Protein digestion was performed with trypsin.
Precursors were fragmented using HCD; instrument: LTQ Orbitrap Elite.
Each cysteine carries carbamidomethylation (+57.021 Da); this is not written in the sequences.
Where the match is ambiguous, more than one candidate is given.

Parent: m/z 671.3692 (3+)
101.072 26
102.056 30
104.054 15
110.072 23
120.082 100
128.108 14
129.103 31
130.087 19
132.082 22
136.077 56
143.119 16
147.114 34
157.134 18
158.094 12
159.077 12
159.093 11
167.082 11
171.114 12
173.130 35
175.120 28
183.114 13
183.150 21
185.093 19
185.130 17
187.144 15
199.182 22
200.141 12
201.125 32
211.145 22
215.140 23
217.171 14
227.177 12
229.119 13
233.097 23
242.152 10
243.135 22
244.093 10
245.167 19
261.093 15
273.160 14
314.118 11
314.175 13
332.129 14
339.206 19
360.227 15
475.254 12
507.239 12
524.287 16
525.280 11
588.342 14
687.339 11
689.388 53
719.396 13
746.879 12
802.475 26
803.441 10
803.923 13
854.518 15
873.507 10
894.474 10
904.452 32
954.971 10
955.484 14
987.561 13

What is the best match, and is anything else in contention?
EMALELPLQNAITLDNVK (0.99)

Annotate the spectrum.
689.388 -> y(6), 147.114 -> y(1), 129.103 -> y(1)-18, 102.056 -> a(1), 802.475 -> y(7), 101.072 -> Imm-Q, 233.097 -> a(2), 130.087 -> y(1)-17, 339.206 -> internal PLQ, 524.287 -> internal PLQNA, 261.093 -> b(2), 360.227 -> y(3), 104.054 -> Imm-M, 332.129 -> b(3), 588.342 -> y(5), 314.175 -> internal ALE, 987.561 -> y(9), 475.254 -> y(4), 314.118 -> b(3)-18, 687.339 -> b(6), 873.507 -> y(8)

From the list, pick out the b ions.
b2, b3 and b6.

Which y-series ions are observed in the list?
y1, y3, y4, y5, y6, y7, y8 and y9.

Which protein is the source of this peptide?
Slp2p (SLP2, A0A1D8PIA6), residues 144 to 161.

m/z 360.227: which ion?
What appears at m/z 360.227 is y(3), namely the last 3 residues (NVK), charge 1+.